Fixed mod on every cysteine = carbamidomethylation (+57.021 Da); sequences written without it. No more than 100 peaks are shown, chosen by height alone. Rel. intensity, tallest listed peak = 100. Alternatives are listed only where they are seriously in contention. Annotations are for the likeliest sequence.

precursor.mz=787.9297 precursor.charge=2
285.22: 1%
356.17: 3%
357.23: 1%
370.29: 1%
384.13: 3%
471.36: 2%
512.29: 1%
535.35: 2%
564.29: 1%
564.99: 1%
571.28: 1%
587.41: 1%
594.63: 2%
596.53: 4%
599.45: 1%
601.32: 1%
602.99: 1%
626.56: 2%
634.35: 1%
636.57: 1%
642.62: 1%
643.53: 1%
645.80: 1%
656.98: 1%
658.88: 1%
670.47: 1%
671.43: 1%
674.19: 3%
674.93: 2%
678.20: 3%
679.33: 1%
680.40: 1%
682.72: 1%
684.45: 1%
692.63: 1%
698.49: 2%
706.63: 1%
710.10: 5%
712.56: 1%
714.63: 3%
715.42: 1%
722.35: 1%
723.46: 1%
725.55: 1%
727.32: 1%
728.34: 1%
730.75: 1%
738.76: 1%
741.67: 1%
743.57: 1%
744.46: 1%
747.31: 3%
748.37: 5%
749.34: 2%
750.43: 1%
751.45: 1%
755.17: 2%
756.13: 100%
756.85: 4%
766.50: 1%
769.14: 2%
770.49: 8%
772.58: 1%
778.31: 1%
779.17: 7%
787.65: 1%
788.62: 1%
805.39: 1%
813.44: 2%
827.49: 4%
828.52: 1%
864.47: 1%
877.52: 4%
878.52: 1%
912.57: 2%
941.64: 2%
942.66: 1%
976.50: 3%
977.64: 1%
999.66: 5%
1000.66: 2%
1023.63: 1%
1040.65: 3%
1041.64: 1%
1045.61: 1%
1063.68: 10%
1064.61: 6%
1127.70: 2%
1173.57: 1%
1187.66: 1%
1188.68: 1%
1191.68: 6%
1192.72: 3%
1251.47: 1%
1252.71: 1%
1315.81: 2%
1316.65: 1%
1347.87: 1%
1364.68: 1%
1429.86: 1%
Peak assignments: no ion series assigned
Interpretation: unassigned

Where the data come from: Digestion enzyme: trypsin. Recorded with CID fragmentation (instrument: LTQ Orbitrap Elite). Expect fragment mass errors of up to 0.5 m/z.